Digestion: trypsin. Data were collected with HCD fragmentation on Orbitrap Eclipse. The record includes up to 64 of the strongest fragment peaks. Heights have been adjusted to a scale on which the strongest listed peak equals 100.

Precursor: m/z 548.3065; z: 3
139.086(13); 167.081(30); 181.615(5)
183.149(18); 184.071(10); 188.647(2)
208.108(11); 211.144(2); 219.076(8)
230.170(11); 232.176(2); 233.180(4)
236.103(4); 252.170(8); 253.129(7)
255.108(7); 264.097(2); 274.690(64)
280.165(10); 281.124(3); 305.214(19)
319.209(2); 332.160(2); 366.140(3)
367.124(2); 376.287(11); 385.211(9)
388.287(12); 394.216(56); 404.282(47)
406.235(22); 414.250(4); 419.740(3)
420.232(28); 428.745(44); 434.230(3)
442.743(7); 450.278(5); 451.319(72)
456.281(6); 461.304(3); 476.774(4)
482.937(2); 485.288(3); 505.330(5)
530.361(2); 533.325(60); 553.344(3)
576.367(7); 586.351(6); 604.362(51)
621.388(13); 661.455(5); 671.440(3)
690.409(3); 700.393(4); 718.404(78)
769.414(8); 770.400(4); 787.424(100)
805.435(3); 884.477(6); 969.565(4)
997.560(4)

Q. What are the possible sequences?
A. [TMTpro]-VEANS[Phospho]PLPK[TMTpro]
Reliability: 0.99

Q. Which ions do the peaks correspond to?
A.
183.149 → PL-CO internal
211.144 → PL internal
274.690 → y2^2
305.214 → whole tag
376.287 → a1
404.282 → b1
451.319 → y1
505.330 → a2
530.361 → y2-H2O
533.325 → b2
576.367 → a3
586.351 → b3-H2O
604.362 → b3
661.455 → y3
690.409 → a4
700.393 → b4-H2O
718.404 → b4
787.424 → b5-H3PO4
884.477 → b6-H3PO4
997.560 → b7-H3PO4

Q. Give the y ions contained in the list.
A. y1, y2 and y3.